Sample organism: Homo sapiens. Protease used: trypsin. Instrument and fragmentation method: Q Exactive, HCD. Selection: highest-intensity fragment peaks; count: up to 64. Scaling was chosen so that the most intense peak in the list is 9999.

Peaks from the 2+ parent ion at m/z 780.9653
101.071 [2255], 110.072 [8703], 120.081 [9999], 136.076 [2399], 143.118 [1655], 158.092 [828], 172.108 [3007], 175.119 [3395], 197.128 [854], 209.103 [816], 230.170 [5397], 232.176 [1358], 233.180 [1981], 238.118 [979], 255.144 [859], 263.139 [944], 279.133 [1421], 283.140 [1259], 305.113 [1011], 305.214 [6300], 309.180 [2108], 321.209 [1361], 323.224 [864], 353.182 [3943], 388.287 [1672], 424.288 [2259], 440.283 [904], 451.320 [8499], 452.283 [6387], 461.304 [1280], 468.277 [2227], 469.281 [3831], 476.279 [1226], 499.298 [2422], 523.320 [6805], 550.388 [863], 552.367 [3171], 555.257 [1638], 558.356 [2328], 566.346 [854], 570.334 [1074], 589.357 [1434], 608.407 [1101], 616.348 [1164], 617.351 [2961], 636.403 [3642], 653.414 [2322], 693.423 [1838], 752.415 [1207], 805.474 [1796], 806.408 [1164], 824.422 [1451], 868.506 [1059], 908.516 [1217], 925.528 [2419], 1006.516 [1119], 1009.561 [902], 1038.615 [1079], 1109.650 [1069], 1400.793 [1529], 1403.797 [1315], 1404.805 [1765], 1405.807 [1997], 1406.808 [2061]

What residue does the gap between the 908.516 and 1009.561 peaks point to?
Between the peaks lies a gap of 101.045, matching threonine (T), for which the residue mass is 101.048.

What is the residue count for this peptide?
9 amino acid residues.

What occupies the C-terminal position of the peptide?
The residue is lysine (K).

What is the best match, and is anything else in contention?
1) (tmtpro)-FAIGSQTTK(tmtpro) | very strong, 99%

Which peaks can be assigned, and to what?
- Imm-F, 120.081
- y1, 451.320
- b2, 523.320
- b1, 452.283
- tag ion, 305.214
- b3, 636.403
- y2, 552.367
- y6, 925.528
- y3, 653.414
- a1, 424.288
- Imm-Q, 101.071
- b4, 693.423
- b6, 908.516
- a3, 608.407
- y7, 1038.615
- y8, 1109.650
- y5, 868.506
- b7, 1009.561

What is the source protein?
PEST proteolytic signal-containing nuclear protein (PCNP, Q8WW12), residues 73 to 81.

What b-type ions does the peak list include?
b1, b2, b3, b4, b6 and b7.

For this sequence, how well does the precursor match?
The calculated value is m/z 780.9657, and the resulting error is -0.5 ppm.

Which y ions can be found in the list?
y1, y2, y3, y5, y6, y7 and y8.